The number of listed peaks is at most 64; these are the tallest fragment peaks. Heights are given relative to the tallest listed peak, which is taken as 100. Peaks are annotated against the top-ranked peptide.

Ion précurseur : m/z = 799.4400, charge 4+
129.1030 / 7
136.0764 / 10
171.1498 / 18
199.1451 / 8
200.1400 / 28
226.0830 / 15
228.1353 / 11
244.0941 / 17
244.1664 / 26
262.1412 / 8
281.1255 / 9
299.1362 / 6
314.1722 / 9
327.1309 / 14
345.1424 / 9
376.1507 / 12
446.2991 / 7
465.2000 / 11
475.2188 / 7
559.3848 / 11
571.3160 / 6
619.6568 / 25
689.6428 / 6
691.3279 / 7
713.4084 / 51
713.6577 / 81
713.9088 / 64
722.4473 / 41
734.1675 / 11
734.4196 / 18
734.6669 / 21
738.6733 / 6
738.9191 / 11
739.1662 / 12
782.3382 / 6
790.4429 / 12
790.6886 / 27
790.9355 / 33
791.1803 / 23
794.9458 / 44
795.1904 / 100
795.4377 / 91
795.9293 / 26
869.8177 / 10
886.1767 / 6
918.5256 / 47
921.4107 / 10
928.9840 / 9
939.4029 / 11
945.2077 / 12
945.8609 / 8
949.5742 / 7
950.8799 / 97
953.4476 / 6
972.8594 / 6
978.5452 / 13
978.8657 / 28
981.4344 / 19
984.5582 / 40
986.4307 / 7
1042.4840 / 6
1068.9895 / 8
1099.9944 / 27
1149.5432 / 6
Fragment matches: 244.17 (y2), 571.32 (y5), 886.18 (y24^3), 918.53 (y25^3), 950.88 (y26^3), 713.41 (y26^4), 984.56 (y27^3), 738.67 (y27^4), 244.09 (b2), 345.14 (b3), 129.10 (y1-H2O), 226.08 (b2-H2O), 327.13 (b3-H2O), 794.95 (parent-H2O^4), 795.19 (parent-NH3^4), 713.66 (y26^4 iso1), 713.91 (y26^4 iso2), 738.92 (y27^4 iso1), 739.17 (y27^4 iso2), 795.44 (parent-NH3^4 iso1)
Suggested sequence: ENTPPALSGTRVLASKTARRIFQEPTEPK
Confidence: 0.60
Neutral mass: 3193.731 Da

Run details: The analysed material came from Homo sapiens. The proteins had been digested by trypsin. Fragmentation method: HCD.